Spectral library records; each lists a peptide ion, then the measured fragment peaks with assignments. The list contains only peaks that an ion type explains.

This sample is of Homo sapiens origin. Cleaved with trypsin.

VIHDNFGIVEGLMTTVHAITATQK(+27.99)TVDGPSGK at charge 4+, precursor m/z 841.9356
147.113 10 y1
300.155 11 EGL internal
445.241 38 y5
560.266 31 y6
659.336 19 y7
760.382 39 y8
783.378 40 b7
879.442 100 b8-NH3
896.460 58 b8
916.473 31 y9
1025.526 13 b29+++
1051.527 94 y30+++
1164.559 15 b11-NH3
1181.596 13 b11
1216.619 7 y12
1934.985 15 b18
2131.109 8 b20-H2O
Reliability: highly likely